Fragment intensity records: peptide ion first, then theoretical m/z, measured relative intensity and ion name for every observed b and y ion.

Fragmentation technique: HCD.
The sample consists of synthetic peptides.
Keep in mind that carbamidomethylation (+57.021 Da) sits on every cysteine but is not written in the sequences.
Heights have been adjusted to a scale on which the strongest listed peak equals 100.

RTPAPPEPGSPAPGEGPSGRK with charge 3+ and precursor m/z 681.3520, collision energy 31
{1519.7500, 1.4} y16
{1441.7070, 0.8} b15
{1293.6545, 8.5} y14
{1196.6018, 4.3} y13
{1158.5902, 20.9} b12
{1139.5803, 1.9} y12
{1052.5483, 32.3} y11
{990.5003, 35.4} b10
{955.4955, 11.0} y10
{903.4683, 8.7} b9
{892.9500, 0.9} y19++
{884.4584, 82.4} y9
{808.9050, 7.4} y17++
{787.4057, 13.7} y8
{760.3786, 2.0} y16++
{749.3940, 90.3} b7
{730.3842, 6.1} y7
{647.3309, 37.6} y14++
{620.3515, 0.9} b6
{601.3416, 20.4} y6
{598.8046, 1.1} y13++
{579.7988, 6.4} b12++
{570.2938, 7.2} y12++
{544.3202, 7.5} y5
{526.7778, 27.7} y11++
{523.2987, 5.8} b5
{495.7538, 10.7} b10++
{478.2514, 6.1} y10++
{452.2378, 4.0} b9++
{447.2674, 0.8} y4
{442.7329, 100.0} y9++
{426.2459, 40.8} b4
{423.7271, 1.7} b8++
{394.2065, 2.2} y8++
{375.2007, 2.7} b7++
{365.6957, 2.1} y7++
{360.2354, 1.3} y3
{310.6794, 5.7} b6++
{301.1745, 4.4} y6++
{272.6637, 1.3} y5++
{262.1530, 11.9} b5++
{258.1561, 2.0} b2
{147.1128, 1.5} y1

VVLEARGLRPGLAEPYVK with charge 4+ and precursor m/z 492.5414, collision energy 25
{973.5353, 0.1} y9
{861.4885, 0.7} b16++
{731.4304, 0.5} b14++
{706.3770, 0.1} y6
{666.9092, 0.2} b13++
{650.3746, 0.2} y12++
{635.3399, 0.1} y5
{631.3906, 0.1} b12++
{623.3633, 35.8} y17+++
{590.3405, 100.0} y16+++
{552.6458, 3.7} y15+++
{509.6316, 3.9} y14+++
{506.2973, 1.4} y4
{487.9561, 0.1} b14+++
{487.2713, 0.2} y9++
{444.9419, 0.1} b13+++
{441.2708, 0.1} b4
{312.2282, 0.3} b3
{253.6523, 0.1} y4++
{246.1812, 0.5} y2
{199.1441, 7.2} b2
{147.1128, 1.5} y1

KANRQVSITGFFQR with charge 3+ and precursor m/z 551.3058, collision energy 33
{1182.6266, 1.1} y10
{1055.5956, 2.0} b10
{1054.5680, 1.5} y9
{955.4996, 16.8} y8
{897.5265, 6.8} b8
{868.4676, 17.8} y7
{784.4424, 12.3} b7
{762.4075, 76.4} y13++
{755.3835, 100.0} y6
{739.3992, 2.1} b13++
{726.8890, 25.5} y12++
{697.4104, 5.8} b6
{669.8675, 1.8} y11++
{654.3358, 78.8} y5
{601.8356, 2.8} b11++
{597.3143, 19.9} y4
{528.3015, 5.2} b10++
{499.7907, 5.5} b9++
{470.2834, 3.1} b4
{450.2459, 25.5} y3
{449.2669, 16.1} b8++
{434.7374, 2.2} y7++
{392.7249, 41.8} b7++
{378.1954, 5.7} y6++
{349.2088, 13.4} b6++
{303.1775, 9.4} y2
{299.6746, 6.4} b5++
{299.1608, 3.8} y4++
{235.6453, 2.1} b4++
{225.6266, 0.9} y3++
{200.1394, 2.4} b2
{175.1190, 24.4} y1

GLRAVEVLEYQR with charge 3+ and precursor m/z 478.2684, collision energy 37
{967.5571, 1.1} b9
{838.5145, 4.5} b8
{807.4359, 6.4} y6
{725.4304, 28.1} b7
{708.3675, 30.9} y5
{626.3621, 100.0} b6
{595.2834, 56.3} y4
{497.3195, 10.8} b5
{466.2408, 40.5} y3
{398.2510, 4.4} b4
{363.2189, 0.6} b7++
{327.2139, 7.3} b3
{303.1775, 7.6} y2
{175.1190, 18.5} y1
{171.1128, 2.4} b2

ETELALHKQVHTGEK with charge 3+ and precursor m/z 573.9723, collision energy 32
{1247.6855, 1.1} y11
{1176.6484, 1.4} y10
{1063.5643, 8.4} y9
{926.5054, 22.8} y8
{922.4993, 0.9} b8
{798.4105, 21.2} y7
{795.9335, 14.3} y14++
{787.4021, 7.6} b14++
{745.4097, 50.6} y13++
{722.8808, 1.4} b13++
{680.8884, 64.4} y12++
{670.3519, 14.9} y6
{643.8462, 1.0} b11++
{624.3464, 100.0} y11++
{588.8278, 44.8} y10++
{571.2834, 24.5} y5
{544.2613, 0.8} b5
{532.2858, 68.1} y9++
{473.2242, 0.6} b4
{463.7563, 14.1} y8++
{434.2245, 27.2} y4
{399.7089, 1.3} y7++
{360.1401, 5.2} b3
{335.6796, 1.1} y6++
{333.1768, 13.9} y3
{286.1454, 4.2} y5++
{276.1554, 4.4} y2
{231.0975, 16.0} b2
{147.1128, 20.2} y1

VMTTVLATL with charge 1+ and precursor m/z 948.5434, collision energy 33
{645.3640, 8.2} b6
{532.2800, 39.2} b5
{433.2115, 77.9} b4
{332.1638, 35.7} b3
{304.1867, 9.0} y3
{233.1496, 28.2} y2
{231.1162, 100.0} b2

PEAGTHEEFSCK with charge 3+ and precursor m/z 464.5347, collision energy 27
{799.3291, 21.5} y6
{670.2865, 16.7} y5
{647.7720, 76.1} y11++
{583.2507, 100.0} y10++
{547.7322, 20.1} y9++
{541.2439, 17.2} y4
{468.6976, 14.4} y7++
{456.2089, 21.8} b5
{426.1801, 6.7} b8++
{361.6588, 17.4} b7++
{307.1435, 9.4} y2
{298.1397, 6.6} b3
{297.1375, 18.4} b6++
{227.1026, 32.1} b2
{147.1128, 17.8} y1